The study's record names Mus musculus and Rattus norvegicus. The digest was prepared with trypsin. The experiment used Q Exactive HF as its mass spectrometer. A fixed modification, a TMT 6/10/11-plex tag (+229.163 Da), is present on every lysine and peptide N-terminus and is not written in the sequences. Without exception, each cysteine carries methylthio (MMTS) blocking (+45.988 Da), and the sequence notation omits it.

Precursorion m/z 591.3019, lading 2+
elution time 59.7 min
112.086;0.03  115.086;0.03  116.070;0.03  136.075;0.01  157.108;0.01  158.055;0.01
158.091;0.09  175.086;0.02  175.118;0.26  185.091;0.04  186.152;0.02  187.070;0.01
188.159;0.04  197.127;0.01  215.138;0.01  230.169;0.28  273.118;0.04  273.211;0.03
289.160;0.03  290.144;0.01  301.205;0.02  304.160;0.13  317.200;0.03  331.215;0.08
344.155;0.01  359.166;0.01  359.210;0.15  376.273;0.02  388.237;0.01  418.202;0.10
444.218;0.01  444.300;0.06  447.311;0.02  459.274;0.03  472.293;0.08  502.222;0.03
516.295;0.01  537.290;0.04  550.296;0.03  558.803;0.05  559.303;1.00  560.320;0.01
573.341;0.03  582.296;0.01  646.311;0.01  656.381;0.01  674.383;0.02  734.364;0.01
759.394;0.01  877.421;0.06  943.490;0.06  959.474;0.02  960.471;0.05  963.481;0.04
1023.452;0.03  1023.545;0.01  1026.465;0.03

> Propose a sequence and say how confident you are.
EITTM(+15.99)ADR (very strong)

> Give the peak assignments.
mz,ion
112.086,Imm-R-NH3
157.108,y1-H2O
158.091,y1-NH3
175.118,y1
230.169,whole tag
273.118,y2-NH3
290.144,y2
331.215,a1
344.155,y3-NH3
359.210,b1
444.218,y4-CH4SO
444.300,a2
472.293,b2
559.303,precursor-CH4SO^2
573.341,b3
582.296,precursor-H2O^2
646.311,y6-CH4SO
656.381,b4-H2O
674.383,b4
759.394,y7-CH4SO
943.490,b7-CH4SO

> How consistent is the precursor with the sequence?
Referenced to the computed m/z of 591.3053, the error is -5.8 ppm.

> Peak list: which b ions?
b1, b2, b3 and b4.

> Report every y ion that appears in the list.
y1 and y2.